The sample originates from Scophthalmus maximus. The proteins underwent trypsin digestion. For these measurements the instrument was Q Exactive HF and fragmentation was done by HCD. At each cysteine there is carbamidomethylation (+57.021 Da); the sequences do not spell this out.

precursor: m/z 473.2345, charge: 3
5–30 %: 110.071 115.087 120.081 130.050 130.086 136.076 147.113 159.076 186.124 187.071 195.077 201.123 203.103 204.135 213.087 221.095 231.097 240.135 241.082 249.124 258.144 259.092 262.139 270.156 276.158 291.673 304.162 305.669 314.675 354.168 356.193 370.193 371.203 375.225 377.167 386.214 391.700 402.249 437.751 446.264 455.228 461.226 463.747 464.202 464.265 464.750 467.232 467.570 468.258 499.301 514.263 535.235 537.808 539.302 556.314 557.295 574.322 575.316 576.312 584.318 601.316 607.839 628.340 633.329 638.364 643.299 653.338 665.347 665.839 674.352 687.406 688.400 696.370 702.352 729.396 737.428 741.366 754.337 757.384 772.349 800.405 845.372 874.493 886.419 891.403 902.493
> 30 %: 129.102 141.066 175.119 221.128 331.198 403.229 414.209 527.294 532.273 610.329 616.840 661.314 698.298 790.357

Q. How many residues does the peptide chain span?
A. The peptide has 12 residues.

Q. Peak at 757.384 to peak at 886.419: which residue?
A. Gap 129.035: glutamate (E), residue mass 129.043.

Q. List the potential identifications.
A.
* RAGELTEEEVER - very strong

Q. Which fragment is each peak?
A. 175.12 y1; 304.16 y2; 305.67 b6-H2O^2+; 314.68 b6^2+; 370.19 b7-H2O^2+; 386.21 a4; 403.23 y3; 414.21 b4; 467.23 precursor-H2O^3+; 467.57 precursor-H2O^3+ isotope; 499.30 a5; 514.26 y4-H2O; 527.29 b5; 532.27 y4; 610.33 b6-H2O; 628.34 b6; 643.30 y5-H2O; 661.31 y5; 757.38 b7; 772.35 y6-H2O; 790.36 y6; 886.42 b8; 891.40 y7

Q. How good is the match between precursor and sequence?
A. The error is -2.0 ppm, given a calculated m/z of 473.2354.